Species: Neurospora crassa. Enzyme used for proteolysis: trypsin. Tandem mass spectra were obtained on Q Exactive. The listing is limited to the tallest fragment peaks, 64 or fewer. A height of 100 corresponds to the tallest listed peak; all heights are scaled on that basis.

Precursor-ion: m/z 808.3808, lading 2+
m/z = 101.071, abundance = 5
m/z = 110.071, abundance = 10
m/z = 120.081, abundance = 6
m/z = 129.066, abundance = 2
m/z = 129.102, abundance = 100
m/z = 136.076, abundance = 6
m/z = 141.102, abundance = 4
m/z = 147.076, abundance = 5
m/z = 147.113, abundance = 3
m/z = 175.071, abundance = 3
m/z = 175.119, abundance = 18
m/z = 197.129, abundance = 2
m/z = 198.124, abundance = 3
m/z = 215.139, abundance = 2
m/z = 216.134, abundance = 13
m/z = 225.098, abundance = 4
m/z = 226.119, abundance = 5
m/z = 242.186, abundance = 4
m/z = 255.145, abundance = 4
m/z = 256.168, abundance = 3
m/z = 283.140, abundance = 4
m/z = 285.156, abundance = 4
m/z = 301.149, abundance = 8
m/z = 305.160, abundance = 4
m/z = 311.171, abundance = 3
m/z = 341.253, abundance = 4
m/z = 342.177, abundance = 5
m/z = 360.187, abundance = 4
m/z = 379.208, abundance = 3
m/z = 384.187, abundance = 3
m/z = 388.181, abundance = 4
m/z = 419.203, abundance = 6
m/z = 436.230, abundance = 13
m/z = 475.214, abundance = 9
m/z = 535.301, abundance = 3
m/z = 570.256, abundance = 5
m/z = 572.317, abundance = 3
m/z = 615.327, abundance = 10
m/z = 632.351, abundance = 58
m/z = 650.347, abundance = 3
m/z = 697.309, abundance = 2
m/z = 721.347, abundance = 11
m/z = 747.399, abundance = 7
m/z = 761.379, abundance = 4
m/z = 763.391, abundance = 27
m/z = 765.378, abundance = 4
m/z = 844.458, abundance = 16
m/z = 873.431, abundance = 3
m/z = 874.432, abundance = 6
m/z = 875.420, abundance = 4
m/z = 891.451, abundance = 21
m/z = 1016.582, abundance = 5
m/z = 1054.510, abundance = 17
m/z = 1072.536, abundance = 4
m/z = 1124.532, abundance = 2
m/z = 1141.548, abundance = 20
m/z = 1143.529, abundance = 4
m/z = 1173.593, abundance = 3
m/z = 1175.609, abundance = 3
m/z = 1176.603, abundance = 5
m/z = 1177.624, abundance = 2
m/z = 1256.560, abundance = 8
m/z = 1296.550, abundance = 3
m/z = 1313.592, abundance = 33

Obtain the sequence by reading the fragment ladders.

Neutral mass 1614.747 Da (precursor m/z 808.3808, 2+).

The y ions, taken from the C-terminus, build up from water plus a proton (19.018):
y1 175.119: +156.101 = R
y3 379.208: +204.089 = a gap (could be F + G, in either order)
y4 436.230: +57.022 = G
y5 535.301: +99.071 = V
y6 632.351: +97.050 = P
y7 763.391: +131.040 = M
y8 891.451: +128.060 = Q
y9 1054.510: +163.059 = Y
y10 1141.548: +87.038 = S
y11 1256.560: +115.012 = D
y12 1313.592: +57.032 = G
What is left from the last y ion to MH+: 302.16 = a stretch that the mass alone does not identify

Starting from a proton (1.007), the b series reads from the N-terminus:
b2 175.071: +174.064 = maybe S + S
b4 360.187: +185.116 = a gap (could be G + K, in either order)
b5 475.214: +115.027 = D

Joining the ladders at b 175.071 and y 1313.592: 128.10 = K

Reading, N- to C-terminus: (174.064 Da)KGDSYQMPVG(204.089 Da)R (unresolved stretches are given as masses).

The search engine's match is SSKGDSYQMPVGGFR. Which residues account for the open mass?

- SS: calculated 174.064, observed 174.064
- GF: calculated 204.090, observed 204.089
Total: 1614.746 Da calculated, 1614.747 Da from the precursor.

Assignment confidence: 99%
What each peak is:
101.071 imm Q
120.081 imm F
136.076 imm Y
147.076 a2
175.071 b2
175.119 y1
197.129 PV internal
198.124 SK-H2O internal
216.134 SK internal
285.156 b3-H2O
301.149 KGD internal
305.160 y2-NH3
311.171 PVGG internal
342.177 b4-H2O
360.187 b4
379.208 y3
388.181 SKGD internal
419.203 y4-NH3
436.230 y4
475.214 b5
535.301 y5
615.327 y6-NH3
632.351 y6
721.347 y13 2+
763.391 y7
891.451 y8
1054.510 y9
1141.548 y10
1256.560 y11
1313.592 y12